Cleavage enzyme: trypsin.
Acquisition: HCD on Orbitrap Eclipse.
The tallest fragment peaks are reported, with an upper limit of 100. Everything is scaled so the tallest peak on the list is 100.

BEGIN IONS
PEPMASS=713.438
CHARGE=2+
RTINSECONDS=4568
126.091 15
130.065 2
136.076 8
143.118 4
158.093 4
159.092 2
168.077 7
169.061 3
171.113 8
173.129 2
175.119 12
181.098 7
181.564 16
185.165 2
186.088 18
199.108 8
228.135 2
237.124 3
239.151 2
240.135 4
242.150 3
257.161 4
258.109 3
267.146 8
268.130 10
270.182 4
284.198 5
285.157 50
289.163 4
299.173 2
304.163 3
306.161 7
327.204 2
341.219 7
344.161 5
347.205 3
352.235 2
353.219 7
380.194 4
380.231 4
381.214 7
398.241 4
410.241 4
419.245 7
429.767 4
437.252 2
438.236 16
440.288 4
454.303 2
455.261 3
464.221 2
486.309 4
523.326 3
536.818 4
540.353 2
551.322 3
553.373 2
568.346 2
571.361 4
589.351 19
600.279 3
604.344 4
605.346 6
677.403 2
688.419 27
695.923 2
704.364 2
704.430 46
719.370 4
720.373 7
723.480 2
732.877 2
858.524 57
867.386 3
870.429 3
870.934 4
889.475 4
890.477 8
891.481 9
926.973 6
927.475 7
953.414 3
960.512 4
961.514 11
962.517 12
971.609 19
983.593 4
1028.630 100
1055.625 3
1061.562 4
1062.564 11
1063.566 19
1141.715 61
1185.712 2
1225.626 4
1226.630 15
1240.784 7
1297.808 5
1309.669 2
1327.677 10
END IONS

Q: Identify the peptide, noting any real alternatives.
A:
* QGVLGIK[+42.0106]VK[+42.0106]IMR, fairly high, 90%

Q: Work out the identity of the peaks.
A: y8 (1028.630), y9 (1141.715), y6 (858.524), b3 (285.157), p-H2O++ (704.430), y5 (688.419), y4 (589.351), y7 (971.609), b2 (186.088), b5-NH3 (438.236), immonium K(ac)-NH3 (126.091), y1 (175.119), b3-NH3 (268.130), b3-H2O (267.146), int. LG (171.113), y2 (306.161), b4-NH3 (381.214), y10 (1240.784), y3 (419.245), b2-H2O (168.077), int. GIK[+42.0106] (341.219), y11 (1297.808), int. IK[+42.0106] (284.198), b4-H2O (380.231), int. K[+42.0106]VK[+42.0106] (440.288), y6++ (429.767), a3 (257.161), y9++ (571.361), b4 (398.241), immonium K(ac) (143.118), a2 (158.093), int. K[+42.0106]V (270.182), y7++ (486.309), b6-NH3 (551.322), b5 (455.261), b2-NH3 (169.061), int. IK[+42.0106]VK[+42.0106] (553.373), b5-H2O (437.252), b6 (568.346), int. LGIK[+42.0106] (454.303), int. GVLG (327.204), a6 (540.353)

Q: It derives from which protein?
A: Small ribosomal subunit protein uS3 (RPS3, P05750), residues 179 to 190.

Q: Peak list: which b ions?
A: b2, b3, b4, b5 and b6.

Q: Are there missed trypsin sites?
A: Zero.

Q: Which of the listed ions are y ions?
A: y1, y2, y3, y4, y5, y6, y7, y8, y9, y10 and y11.